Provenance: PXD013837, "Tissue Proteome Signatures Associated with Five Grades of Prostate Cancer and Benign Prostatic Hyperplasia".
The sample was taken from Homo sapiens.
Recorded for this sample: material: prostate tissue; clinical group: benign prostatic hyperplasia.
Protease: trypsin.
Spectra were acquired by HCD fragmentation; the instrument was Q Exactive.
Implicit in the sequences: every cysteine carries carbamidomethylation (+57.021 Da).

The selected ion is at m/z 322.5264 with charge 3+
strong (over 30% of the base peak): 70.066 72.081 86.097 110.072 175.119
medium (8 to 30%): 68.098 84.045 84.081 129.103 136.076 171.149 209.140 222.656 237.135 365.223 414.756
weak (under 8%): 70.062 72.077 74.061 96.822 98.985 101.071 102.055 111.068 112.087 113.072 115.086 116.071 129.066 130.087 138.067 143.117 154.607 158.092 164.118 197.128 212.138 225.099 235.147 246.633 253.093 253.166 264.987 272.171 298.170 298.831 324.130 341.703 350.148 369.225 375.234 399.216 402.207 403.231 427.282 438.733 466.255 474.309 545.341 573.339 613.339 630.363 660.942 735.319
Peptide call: HVVGEIRR - 99%
PTMs: none | Backbone bonds with an ion: 5 of 7 | Protein: Galactokinase (GALK1, P51570) | Organism: Homo sapiens
Fragment ions: 72.081 immonium V; 84.045 immonium E-H2O; 86.097 immonium L/I; 102.055 immonium E; 110.072 immonium H; 112.087 immonium R-NH3; 158.092 y1-NH3; 175.119 y1; 209.140 a2; 222.656 y3^2; 237.135 b2; 365.223 y6^2; 414.756 y7^2; 427.282 y3-NH3; 613.339 y5-NH3; 630.363 y5